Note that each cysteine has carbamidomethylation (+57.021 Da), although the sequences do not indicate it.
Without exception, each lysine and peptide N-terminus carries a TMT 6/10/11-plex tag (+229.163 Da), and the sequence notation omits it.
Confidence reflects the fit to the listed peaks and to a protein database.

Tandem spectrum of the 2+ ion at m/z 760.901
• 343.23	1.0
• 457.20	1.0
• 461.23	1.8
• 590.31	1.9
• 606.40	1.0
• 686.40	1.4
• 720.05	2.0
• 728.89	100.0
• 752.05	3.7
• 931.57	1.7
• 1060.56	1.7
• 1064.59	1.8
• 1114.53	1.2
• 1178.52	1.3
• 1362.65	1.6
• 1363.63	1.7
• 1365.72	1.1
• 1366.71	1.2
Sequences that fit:
- LAM(ox)QLEEQASR (confidence 90%)
PTMs: oxidation on M3
Calculated mass: 1519.7867 Da
Explained intensity: 8%
Bond coverage: 3 of 10
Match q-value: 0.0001
Protein: Kinesin-like protein KIF2C (KIF2C, Q99661)
Residues: 706-716
Taxon: Homo sapiens
Order not shown by the fragments: A2-E6, Q8-R11
Ions assigned: 343.23 -> b1, 461.23 -> y4, 752.05 -> p-H2O(2+), 931.57 -> b6, 1060.56 -> b7

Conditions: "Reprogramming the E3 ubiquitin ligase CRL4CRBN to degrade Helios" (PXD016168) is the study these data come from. Sample species: Homo sapiens. Sample details: run type: fraction series; strain: Jurkat; material: cells; health: T-cell acute lymphoblastic leukemia cell line; time: 4 hours; tmt channels: vehicle (DMSO) x3, ALV1 1 µM, ALV2 1 µM; fraction: 6. For digestion, trypsin was used. Instrument: Orbitrap Fusion Lumos; fragmentation: CID. Fragment m/z values are accurate only to about 0.5.